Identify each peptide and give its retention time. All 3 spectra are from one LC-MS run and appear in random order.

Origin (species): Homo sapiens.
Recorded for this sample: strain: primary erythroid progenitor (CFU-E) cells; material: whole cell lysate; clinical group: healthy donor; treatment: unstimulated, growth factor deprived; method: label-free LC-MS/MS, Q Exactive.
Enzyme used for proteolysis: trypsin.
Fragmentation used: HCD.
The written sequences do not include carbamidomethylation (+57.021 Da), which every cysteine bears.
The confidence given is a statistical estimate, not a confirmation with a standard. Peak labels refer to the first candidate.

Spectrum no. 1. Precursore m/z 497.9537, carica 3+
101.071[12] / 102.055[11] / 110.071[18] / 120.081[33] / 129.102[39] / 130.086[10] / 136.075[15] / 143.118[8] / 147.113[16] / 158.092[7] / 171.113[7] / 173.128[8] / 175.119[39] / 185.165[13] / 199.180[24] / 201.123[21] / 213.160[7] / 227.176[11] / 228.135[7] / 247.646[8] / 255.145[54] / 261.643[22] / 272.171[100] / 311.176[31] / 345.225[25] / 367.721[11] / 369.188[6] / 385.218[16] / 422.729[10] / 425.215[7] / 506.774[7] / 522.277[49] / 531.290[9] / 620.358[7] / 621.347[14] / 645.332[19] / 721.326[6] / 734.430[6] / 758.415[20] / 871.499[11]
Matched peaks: 175.119: y1; 345.225: y3; 531.290: y5; 645.332: y6; 758.415: y7; 871.499: y8; 385.218: b3; 522.277: b4; 261.643: b4^2; 621.347: b5; 311.176: b5^2; 734.430: b6; 367.721: b6^2; 158.092: y1-17; 143.118: int. GI-28; 171.113: int. GI; 185.165: int. VL-28; 199.180: int. LL-28; 213.160: int. VL; 227.176: int. LL; 228.135: int. LN; 110.071: imm(H)
Interpretation: RIDHVLLNADGIR 0.99
RT: 83.5 min

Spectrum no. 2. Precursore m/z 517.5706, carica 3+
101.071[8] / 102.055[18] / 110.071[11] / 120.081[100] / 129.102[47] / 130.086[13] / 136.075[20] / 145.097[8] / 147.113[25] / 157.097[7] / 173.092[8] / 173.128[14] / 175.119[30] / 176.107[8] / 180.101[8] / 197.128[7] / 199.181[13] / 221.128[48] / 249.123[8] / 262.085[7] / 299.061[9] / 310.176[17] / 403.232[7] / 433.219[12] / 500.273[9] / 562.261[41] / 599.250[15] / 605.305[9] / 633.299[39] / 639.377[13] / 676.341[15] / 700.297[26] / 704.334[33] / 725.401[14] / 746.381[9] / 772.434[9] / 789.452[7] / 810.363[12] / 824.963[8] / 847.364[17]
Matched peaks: 147.113: y1; 310.176: y2; 599.250: y4; 700.297: y5; 847.364: y6; 433.219: b3; 562.261: b4; 633.299: b5; 704.334: b6; 129.102: y1-18; 130.086: y1-17; 605.305: a5; 676.341: a6; 221.128: int. FT-28; 249.123: int. FT; 262.085: int. TC; 102.055: imm(E); 120.081: imm(F); 136.075: imm(Y)
Interpretation: RFEEAAFTCEYK 0.99
RT: 79.7 min

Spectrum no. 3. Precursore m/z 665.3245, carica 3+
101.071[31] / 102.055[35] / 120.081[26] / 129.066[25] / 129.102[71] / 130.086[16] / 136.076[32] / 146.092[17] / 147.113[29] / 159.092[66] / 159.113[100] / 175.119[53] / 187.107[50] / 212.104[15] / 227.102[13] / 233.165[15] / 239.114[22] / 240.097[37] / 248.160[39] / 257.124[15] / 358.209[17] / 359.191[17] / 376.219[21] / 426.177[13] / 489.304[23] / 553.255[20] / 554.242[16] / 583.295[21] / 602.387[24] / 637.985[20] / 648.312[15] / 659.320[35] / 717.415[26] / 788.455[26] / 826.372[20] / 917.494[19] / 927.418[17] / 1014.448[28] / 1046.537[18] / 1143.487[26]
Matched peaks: 147.113: y1; 248.160: y2; 376.219: y3; 489.304: y4; 602.387: y5; 717.415: y6; 788.455: y7; 917.494: y8; 1046.537: y9; 257.124: b2; 129.102: y1-18; 130.086: y1-17; 358.209: y3-18; 359.191: y3-17; 239.114: b2-18; 240.097: b2-17; 426.177: b3-17; 554.242: b4-18; 101.071: a1; 659.320: prec-18^3; 102.055: imm(E); 159.092: imm(W)
Interpretation: QQWEM[Oxidation]KTEEADLLQTK 0.99
Apparently also in the isolation window: SVESTCLCFAR (2+), giving 175.119: y1; 187.107: b2; 553.255: y4; 826.372: y6; 927.418: y7; 1014.448: y8; 1143.487: y9
RT: 85.1 min